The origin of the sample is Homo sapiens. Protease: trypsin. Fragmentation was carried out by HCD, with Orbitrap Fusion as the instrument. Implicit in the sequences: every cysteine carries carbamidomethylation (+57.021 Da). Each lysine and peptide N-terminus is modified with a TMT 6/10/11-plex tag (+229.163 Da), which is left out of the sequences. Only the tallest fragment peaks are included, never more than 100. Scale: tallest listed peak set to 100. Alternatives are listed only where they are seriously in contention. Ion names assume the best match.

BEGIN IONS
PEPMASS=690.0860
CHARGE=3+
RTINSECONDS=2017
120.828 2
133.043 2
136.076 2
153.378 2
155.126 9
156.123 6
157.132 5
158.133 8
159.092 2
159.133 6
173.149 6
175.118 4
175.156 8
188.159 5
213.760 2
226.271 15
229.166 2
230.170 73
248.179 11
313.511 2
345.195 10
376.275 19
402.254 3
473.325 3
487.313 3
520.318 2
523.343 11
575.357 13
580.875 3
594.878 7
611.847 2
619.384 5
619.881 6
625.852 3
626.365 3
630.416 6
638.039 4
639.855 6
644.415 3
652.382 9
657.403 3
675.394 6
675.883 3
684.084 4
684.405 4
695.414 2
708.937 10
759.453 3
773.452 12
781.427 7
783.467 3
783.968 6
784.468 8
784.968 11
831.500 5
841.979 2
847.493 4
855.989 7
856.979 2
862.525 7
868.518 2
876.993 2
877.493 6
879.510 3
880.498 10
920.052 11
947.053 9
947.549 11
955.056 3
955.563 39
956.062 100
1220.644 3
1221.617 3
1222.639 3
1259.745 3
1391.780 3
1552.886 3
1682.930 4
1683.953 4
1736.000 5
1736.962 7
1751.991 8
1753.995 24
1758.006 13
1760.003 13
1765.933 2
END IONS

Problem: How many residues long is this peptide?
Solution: Residue count: 9.

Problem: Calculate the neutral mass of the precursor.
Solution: Multiplying (m/z − 1.00728) by 3 gives a neutral mass of 2067.236 Da.

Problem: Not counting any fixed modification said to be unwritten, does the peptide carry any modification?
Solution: Modifications to report: none.

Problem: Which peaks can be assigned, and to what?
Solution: {"intact tag": 230.170, "b1+": 345.195, "y1+": 376.275, "y2+": 523.343, "y8+++": 575.357, "b4++": 594.878, "y6++": 619.384, "y6++ isotope": 619.881, "b5++": 644.415, "y3+": 652.382, "y7-NH3++": 675.394, "precursor-H2O+++": 684.084, "precursor-NH3+++": 684.405, "b6++": 708.937, "b7++": 773.452, "y4+": 781.427, "b3+": 831.500, "y8++": 862.525, "y5+": 880.498}

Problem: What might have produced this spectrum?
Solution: DKEKVEEFK, firm